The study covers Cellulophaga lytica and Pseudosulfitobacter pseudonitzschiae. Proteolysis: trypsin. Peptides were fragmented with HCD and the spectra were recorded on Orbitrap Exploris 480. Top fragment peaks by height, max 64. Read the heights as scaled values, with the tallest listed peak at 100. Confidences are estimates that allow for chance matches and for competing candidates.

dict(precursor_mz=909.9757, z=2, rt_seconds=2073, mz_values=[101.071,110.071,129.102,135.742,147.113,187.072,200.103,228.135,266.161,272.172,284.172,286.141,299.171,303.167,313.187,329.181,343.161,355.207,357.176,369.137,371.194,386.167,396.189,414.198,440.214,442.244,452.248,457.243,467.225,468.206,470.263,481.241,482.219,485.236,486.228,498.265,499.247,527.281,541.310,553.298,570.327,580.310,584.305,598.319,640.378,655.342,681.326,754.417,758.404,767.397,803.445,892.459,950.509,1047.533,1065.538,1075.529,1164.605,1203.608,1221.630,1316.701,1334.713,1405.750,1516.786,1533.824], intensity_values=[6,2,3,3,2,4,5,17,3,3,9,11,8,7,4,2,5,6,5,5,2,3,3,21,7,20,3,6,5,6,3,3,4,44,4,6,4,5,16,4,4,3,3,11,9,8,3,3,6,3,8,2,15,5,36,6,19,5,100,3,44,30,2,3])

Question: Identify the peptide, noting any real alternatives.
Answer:
1. ADVQALGVDFYVVSAHK, secure, 99%

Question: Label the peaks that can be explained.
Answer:
101.07,immonium Q
110.07,immonium H
129.10,y1-H2O
147.11,y1
187.07,b2
200.10,int QA
228.14,int VQ
266.16,y2-H2O
284.17,y2
286.14,b3
299.17,int VQA
313.19,int QAL
343.16,int DVQ
355.21,y3
396.19,b4-H2O
414.20,b4
442.24,y4
457.24,a5
467.23,b5-H2O
468.21,b5-NH3
485.24,b5
541.31,y5
570.33,a6
580.31,b6-H2O
598.32,b6
640.38,y6
655.34,b7
754.42,b8
758.40,y14-H2O²⁺
803.45,y7
950.51,y8
1047.53,y9-H2O
1065.54,y9
1164.61,y10
1203.61,y11-H2O
1221.63,y11
1316.70,y12-H2O
1334.71,y12
1405.75,y13
1516.79,y14-NH3

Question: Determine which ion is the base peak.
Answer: m/z 1221.630 is assigned as y11, that is, the last 11 residues (GVDFYVVSAHK), charge 1+.